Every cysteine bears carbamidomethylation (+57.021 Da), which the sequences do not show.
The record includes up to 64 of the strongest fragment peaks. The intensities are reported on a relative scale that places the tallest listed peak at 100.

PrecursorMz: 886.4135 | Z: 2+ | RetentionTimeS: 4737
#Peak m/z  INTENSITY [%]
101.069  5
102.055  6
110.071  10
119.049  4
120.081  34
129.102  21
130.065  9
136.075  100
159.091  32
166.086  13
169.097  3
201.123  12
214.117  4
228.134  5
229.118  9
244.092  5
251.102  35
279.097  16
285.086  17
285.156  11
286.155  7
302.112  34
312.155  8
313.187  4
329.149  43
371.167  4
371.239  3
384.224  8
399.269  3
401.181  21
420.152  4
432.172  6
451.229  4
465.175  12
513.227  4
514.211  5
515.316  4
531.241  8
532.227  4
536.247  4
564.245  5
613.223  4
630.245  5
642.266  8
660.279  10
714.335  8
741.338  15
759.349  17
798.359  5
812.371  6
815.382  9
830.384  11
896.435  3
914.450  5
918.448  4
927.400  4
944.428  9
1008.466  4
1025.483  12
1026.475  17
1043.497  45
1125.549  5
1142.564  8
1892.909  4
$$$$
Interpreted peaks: {"166.086": "y1", "329.149": "y2", "229.118": "b2", "532.227": "b5", "660.279": "b6", "759.349": "b7", "830.384": "b8", "944.428": "b9", "1043.497": "b10", "1142.564": "b11", "312.155": "b3-H2O", "514.211": "b5-H2O", "642.266": "b6-H2O", "741.338": "b7-H2O", "812.371": "b8-H2O", "927.400": "b9-NH3", "1025.483": "b10-H2O", "1026.475": "b10-NH3", "1125.549": "b11-NH3", "102.055": "a1", "201.123": "a2", "214.117": "int. NV", "228.134": "int. QV", "244.092": "int. DQ", "251.102": "int. DY-CO", "279.097": "int. DY", "285.156": "int. VAN", "286.155": "int. VW", "302.112": "int. WD", "313.187": "int. NVV", "384.224": "int. VANV", "401.181": "int. VWD", "432.172": "int. TSDQ", "465.175": "int. WDY", "564.245": "int. VWDY", "101.069": "Imm-Q", "120.081": "Imm-F", "136.075": "Imm-Y", "159.091": "Imm-W"}
Best hit: EVTSDQVANVVWDYF, 99%
Chemical formula: C81H114N18O27
Theoretical neutral mass: 1770.8101 Da
Precursor error: +1.3 ppm
Explained intensity: 80%
Bond coverage: 10 of 14
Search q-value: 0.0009
Protein's organism: Mus musculus
Measured neutral mass: 1770.812 Da
Order not fixed by the main ion series: E1-V2, T3-D5, W12-D13

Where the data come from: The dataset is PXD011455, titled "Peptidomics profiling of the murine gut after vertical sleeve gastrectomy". Origin (species): Mus musculus. Recorded for this sample: extract: 80% acetonitrile supernatant, HLB solid phase extraction, reduced and alkylated peptides. Digestion: none; peptides measured without protease treatment. Measured on Q Exactive.